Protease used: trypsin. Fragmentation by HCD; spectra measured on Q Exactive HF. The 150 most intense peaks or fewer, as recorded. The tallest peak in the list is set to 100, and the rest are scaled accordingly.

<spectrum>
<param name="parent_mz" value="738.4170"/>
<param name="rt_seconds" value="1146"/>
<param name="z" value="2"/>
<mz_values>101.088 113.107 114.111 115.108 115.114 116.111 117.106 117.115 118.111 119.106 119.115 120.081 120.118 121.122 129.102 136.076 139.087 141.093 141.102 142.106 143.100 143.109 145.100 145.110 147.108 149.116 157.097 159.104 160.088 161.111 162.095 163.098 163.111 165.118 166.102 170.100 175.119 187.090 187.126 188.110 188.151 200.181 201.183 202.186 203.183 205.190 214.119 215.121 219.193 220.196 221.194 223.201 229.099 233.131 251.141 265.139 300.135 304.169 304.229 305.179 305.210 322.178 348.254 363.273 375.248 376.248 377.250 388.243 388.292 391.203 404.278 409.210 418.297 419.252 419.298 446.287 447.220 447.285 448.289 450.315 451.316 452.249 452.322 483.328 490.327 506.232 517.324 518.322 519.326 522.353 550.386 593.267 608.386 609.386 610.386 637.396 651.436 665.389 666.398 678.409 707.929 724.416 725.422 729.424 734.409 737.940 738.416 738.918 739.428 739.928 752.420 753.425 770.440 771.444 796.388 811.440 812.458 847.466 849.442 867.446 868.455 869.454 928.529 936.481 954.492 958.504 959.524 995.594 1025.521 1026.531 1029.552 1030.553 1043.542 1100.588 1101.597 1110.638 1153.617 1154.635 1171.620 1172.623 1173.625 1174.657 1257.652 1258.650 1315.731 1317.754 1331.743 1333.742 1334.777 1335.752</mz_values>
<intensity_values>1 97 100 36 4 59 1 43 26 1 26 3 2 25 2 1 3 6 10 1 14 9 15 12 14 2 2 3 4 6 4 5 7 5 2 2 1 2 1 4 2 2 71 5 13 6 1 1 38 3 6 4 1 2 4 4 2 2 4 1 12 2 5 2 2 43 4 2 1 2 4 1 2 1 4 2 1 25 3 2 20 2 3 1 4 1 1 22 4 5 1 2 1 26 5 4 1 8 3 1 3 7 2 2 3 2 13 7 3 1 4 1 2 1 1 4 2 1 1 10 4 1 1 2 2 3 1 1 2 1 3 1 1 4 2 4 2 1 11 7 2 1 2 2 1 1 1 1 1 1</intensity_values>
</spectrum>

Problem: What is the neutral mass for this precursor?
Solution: The neutral mass is 1474.819 Da, from (m/z − 1.00728) × 2.

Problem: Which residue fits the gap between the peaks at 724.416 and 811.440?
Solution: Gap of 87.024 observed, consistent with residue mass 87.032 for serine (S).

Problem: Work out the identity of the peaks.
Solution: 451.32 -> y(1) +K[iTRAQ8plex] | 522.35 -> y(2) +A | 609.39 -> y(3) +S | 724.42 -> y(4) +N[Deamidated] | 811.44 -> y(5) +S | 958.50 -> y(6) +F | 1029.55 -> y(7) +A | 1100.59 -> y(8) +A | 376.25 -> b(1) +[iTRAQ8plex]-A | 447.29 -> b(2) +A | 518.32 -> b(3) +A | 665.39 -> b(4) +F | 752.42 -> b(5) +S | 867.45 -> b(6) +N[Deamidated] | 1025.52 -> b(8) +SA | 734.41 -> b(5)-H2O | 849.44 -> b(6)-H2O | 348.25 -> a(1) | 490.33 -> a(3) | 637.40 -> a(4) | 738.42 -> prec(2+) | 305.21 -> intact tag | 113.11 -> reporter ion | 114.11 -> reporter ion | 115.11 -> reporter ion | 115.11 -> reporter ion | 116.11 -> reporter ion | 117.11 -> reporter ion | 117.12 -> reporter ion | 118.11 -> reporter ion | 119.11 -> reporter ion | 119.12 -> reporter ion | 120.12 -> reporter ion | 121.12 -> reporter ion | 377.25 -> b(1) isotope | 448.29 -> b(2) isotope | 452.32 -> y(1) isotope | 519.33 -> b(3) isotope | 610.39 -> y(3) isotope | 666.40 -> b(4) isotope | 725.42 -> y(4) isotope | 738.92 -> prec(2+) isotope | 753.43 -> b(5) isotope | 868.46 -> b(6) isotope | 869.45 -> b(6) 2nd isotope | 1026.53 -> b(8) isotope | 1030.55 -> y(7) isotope | 1101.60 -> y(8) isotope

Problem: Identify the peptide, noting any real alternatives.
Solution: [iTRAQ8plex]-AAAFSN[Deamidated]SAK[iTRAQ8plex] (confidence 99%)

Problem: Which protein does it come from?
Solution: Large ribosomal subunit protein uL15 (rplO, B0JHY6), residues 126 to 134.

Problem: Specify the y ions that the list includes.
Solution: y1, y2, y3, y4, y5, y6, y7 and y8.

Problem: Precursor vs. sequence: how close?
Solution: The m/z calculates to 738.4193, so the error is -3.2 ppm.

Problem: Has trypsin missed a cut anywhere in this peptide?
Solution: Zero.